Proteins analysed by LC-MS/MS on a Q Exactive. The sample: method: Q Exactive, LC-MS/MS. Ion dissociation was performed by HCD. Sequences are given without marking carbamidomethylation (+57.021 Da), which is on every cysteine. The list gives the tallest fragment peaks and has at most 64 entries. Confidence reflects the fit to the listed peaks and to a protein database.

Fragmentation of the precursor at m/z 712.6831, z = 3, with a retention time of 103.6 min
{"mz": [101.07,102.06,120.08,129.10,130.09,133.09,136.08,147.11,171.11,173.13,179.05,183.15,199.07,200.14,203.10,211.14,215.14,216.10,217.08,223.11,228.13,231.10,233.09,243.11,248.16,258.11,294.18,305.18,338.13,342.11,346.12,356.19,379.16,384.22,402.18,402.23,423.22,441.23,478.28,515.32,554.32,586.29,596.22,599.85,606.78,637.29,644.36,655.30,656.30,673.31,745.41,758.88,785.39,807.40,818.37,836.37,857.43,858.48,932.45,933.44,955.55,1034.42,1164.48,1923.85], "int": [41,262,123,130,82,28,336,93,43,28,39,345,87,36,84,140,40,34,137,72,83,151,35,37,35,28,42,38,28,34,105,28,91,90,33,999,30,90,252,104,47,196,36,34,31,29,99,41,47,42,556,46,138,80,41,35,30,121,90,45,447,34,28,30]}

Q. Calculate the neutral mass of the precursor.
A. Taking the proton mass 1.00728 off the m/z and then multiplying by 3 gives 2135.027 Da.

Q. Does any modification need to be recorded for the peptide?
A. The answer is no.

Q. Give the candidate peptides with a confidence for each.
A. TEQNLSYSEEPITEIPGTK - almost certain

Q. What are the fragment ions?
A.
101.07,imm. Q
102.06,imm. E
129.10,y1-H2O
130.09,y1-NH3
136.08,imm. Y
147.11,y1
183.15,int. PI-CO
199.07,int. SE-H2O
200.14,int. NL-CO
203.10,a2
211.14,int. PI
215.14,int. IT
217.08,int. SE
228.13,int. NL
231.10,b2
243.11,int. QN
248.16,y2
258.11,int. EQ
305.18,y3
338.13,int. SYS
346.12,int. SEE
356.19,int. QNL
384.22,y4-H2O
402.23,y4
441.23,int. EPIT
478.28,y9 2+
515.32,y5
554.32,int. PITEI
586.29,b5
644.36,y6
655.30,b6-H2O
656.30,b6-NH3
673.31,b6
745.41,y7
818.37,b7-H2O
836.37,b7
858.48,y8
955.55,y9
1034.42,b9-H2O
1164.48,b10-NH3

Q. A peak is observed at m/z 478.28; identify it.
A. Peak at m/z 478.28, assigned y9 2+: the last 9 residues (PITEIPGTK), charge 2+.

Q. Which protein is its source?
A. Thiopurine S-methyltransferase (TPMT, P51580), residues 101 to 119.